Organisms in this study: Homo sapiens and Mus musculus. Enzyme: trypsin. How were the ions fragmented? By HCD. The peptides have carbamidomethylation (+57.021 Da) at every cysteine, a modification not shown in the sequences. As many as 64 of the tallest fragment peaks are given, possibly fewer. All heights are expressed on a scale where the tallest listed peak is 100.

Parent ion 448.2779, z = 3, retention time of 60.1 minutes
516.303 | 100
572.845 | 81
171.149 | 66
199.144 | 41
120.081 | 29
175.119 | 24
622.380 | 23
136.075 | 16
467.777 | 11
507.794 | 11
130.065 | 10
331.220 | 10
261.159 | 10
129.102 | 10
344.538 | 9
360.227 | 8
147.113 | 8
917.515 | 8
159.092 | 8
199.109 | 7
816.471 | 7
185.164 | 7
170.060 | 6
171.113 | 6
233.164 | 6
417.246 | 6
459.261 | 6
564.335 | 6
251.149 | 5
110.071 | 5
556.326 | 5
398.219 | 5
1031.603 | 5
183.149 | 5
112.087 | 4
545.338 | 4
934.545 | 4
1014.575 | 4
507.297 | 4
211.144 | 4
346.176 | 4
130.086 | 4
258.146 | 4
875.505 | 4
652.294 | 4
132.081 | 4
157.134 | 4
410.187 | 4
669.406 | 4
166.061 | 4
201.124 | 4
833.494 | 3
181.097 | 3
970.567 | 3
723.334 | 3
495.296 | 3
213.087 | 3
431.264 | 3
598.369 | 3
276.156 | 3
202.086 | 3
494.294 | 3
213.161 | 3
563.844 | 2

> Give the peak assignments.
y1 +R	175.119
y2 +R	331.220
y6	833.494
y7 +T	934.545
y7^2	467.777
y8 +P	1031.603
y8^2	516.303
y8^3	344.538
y9^2 +L	572.845
y10^2 +V	622.380
b2 +VV	199.144
y5-17	669.406
y6-17	816.471
y7-17	917.515
y7-17^2	459.261
y8-17	1014.575
y8-18^2	507.297
y8-17^2	507.794
y9-18^2	563.844
y9-17^2	564.335
a2	171.149
int(PT-28)	171.113
int(PT-18)	181.097
int(LP-28)	183.149
int(VL-28)	185.164
int(PT)	199.109
int(LP)	211.144
int(VL)	213.161
int(FI-28)	233.164
int(FI)	261.159
int(PTF)	346.176
imm R-17	112.087
imm F	120.081

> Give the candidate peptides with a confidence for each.
VVLPTFILERR
Conf.: 0.99